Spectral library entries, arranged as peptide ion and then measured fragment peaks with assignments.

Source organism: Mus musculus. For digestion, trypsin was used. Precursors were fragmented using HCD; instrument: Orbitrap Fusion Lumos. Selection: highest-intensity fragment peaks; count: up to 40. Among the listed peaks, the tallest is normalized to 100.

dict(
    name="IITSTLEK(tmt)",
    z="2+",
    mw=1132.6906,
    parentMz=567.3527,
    data=[(143.081,3),(161.092,5,"int. TS-CO"),(171.076,8,"int. TS-H2O"),(178.199,3),(178.206,4),(187.144,12,"int. IT-CO"),(189.087,5,"int. TS"),(197.128,4,"int. IT-H2O"),(199.180,78,"a2"),(215.139,14,"int. IT"),(227.175,36,"b2"),(230.170,23,"cleaved tag"),(243.134,3,"int. LE"),(254.113,7),(266.150,3),(272.124,12,"int. TST-H2O"),(284.160,5),(290.135,3,"int. TST"),(310.213,6,"b3-H2O"),(328.223,7,"b3"),(367.197,5),(376.276,59,"y1"),(385.208,6),(403.219,3,"int. ITST"),(480.281,3),(487.308,11,"y2-H2O"),(498.292,3,"b5-H2O"),(505.318,100,"y2"),(618.402,66,"y3"),(701.439,4,"y4-H2O"),(719.450,42,"y4"),(770.460,7),(788.471,5,"y5-H2O"),(806.481,50,"y5"),(863.503,7),(871.508,6),(889.518,9,"y6-H2O"),(907.529,94,"y6"),(917.514,4),(1020.612,3,"y7")]
)
Estimated probability: 99%

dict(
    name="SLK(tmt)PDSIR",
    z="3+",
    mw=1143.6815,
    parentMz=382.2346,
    data=[(156.113,1),(158.093,3,"y1-NH3"),(173.129,63,"a2"),(175.119,13,"y1"),(178.202,2),(185.092,3,"int. PD-CO"),(186.153,2),(188.160,3),(201.124,5,"b2"),(213.087,6,"int. PD"),(229.167,1),(230.170,100,"cleaved tag"),(271.177,3,"y2-NH3"),(282.109,2,"int. PDS-H2O"),(288.203,2,"y2"),(294.161,2,"y5²⁺"),(298.140,2),(300.119,7,"int. PDS"),(313.244,5),(330.271,5),(357.225,1,"y3-H2O"),(358.209,2,"y3-NH3"),(367.198,2),(375.235,25,"y3"),(385.208,1),(386.260,8),(454.333,1),(471.349,2,"int. LK(tmt)"),(472.252,1,"y4-H2O"),(472.790,4,"y6²⁺"),(473.236,3,"y4-NH3"),(490.262,21,"y4"),(499.344,2),(530.386,3,"a3"),(558.381,3,"b3"),(570.288,3,"y5-NH3"),(570.345,1,"int. K(tmt)PD"),(587.315,21,"y5"),(786.446,1),(787.445,2)]
)
Estimated probability: 99%